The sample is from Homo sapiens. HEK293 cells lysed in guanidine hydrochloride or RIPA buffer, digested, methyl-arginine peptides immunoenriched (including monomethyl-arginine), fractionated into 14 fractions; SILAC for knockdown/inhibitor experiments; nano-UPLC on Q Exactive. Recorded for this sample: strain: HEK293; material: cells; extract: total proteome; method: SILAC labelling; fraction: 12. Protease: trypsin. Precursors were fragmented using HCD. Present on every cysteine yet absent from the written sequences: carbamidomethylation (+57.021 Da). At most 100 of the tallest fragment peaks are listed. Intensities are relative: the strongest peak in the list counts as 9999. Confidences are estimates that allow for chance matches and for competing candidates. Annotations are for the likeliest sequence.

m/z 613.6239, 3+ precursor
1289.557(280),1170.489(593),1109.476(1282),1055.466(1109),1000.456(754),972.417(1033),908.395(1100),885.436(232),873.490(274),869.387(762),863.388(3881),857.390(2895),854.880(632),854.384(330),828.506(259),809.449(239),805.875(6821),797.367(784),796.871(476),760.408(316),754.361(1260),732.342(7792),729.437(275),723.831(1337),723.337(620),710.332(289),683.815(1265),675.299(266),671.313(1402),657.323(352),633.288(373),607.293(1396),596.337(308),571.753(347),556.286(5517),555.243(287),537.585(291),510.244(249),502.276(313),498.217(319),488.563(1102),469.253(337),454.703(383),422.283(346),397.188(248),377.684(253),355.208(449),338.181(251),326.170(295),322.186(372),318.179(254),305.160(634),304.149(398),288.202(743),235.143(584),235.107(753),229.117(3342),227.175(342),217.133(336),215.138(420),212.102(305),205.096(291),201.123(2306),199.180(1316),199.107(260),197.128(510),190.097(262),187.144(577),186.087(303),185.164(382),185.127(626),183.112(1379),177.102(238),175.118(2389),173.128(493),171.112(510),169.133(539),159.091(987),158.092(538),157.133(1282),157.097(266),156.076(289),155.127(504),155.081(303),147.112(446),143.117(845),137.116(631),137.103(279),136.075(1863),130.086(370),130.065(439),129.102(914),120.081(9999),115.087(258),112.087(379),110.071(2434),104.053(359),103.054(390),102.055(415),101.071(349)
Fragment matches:
175.118 → y1
322.186 → y2
469.253 → y3
556.286 → y4
671.313 → y5
857.390 → y6
972.417 → y7
1109.476 → y8
555.243 → y8(2+)
633.288 → y9(2+)
683.815 → y10(2+)
732.342 → y11(2+)
488.563 → y11(3+)
805.875 → y12(2+)
537.585 → y12(3+)
863.388 → y13(2+)
229.117 → b2
158.092 → y1-NH3
305.160 → y2-NH3
675.299 → y10-NH3(2+)
723.337 → y11-H2O(2+)
723.831 → y11-NH3(2+)
796.871 → y12-H2O(2+)
797.367 → y12-NH3(2+)
854.384 → y13-H2O(2+)
854.880 → y13-NH3(2+)
201.123 → a2
171.112 → PT-CO internal
199.107 → PT internal
235.107 → SF internal
355.208 → PTR internal
502.276 → FPTR internal
510.244 → TRHD internal
607.293 → PTRHD internal
110.071 → imm. H
112.087 → imm. R-NH3
120.081 → imm. F
159.091 → imm. W
Putative peptide: IDFPTRHDWDSFFR 0.99
PTMs: none
Precursor error: -2.0 ppm
Backbone bonds with an ion: 13 of 13
Protein: A-kinase anchor protein 17A (AKAP17A, Q02040)
Organism: Homo sapiens